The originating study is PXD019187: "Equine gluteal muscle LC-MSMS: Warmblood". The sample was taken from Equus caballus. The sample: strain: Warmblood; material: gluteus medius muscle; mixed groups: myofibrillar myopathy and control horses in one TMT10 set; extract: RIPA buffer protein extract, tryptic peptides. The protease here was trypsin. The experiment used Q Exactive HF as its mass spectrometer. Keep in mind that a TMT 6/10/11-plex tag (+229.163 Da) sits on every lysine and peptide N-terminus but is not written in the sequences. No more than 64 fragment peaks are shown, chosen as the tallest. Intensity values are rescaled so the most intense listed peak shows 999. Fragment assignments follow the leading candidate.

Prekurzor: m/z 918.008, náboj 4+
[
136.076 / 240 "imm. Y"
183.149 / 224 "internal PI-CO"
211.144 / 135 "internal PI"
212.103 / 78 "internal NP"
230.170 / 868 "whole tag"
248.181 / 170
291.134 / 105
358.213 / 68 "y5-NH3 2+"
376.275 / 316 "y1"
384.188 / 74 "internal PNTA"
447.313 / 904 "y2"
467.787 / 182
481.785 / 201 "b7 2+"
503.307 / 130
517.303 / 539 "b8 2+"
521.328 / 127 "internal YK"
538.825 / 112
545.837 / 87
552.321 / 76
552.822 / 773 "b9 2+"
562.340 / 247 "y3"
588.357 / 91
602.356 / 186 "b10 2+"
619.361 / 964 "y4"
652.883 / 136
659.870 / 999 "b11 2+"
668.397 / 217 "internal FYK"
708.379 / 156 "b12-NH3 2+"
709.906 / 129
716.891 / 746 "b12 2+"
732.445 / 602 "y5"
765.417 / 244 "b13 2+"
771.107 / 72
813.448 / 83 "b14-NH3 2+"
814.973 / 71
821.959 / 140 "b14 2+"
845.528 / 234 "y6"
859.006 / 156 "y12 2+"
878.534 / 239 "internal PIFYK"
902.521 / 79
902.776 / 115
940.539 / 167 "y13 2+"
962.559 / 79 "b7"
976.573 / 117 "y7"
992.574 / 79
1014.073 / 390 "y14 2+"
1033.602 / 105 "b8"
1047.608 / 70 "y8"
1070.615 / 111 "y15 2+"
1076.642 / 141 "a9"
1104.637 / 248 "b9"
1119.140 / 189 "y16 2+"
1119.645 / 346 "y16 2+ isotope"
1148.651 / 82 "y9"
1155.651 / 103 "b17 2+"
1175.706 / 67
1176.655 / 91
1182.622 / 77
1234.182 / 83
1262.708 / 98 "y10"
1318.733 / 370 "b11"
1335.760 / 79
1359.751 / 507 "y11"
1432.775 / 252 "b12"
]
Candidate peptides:
#1 RSLGVGYAAVDNPIFYKPNTAMLLGDAK - 99%
PTMs: only the fixed ones
Theoretical neutral mass: 3668.0369 Da
Stretches of unproven order: R1-Y7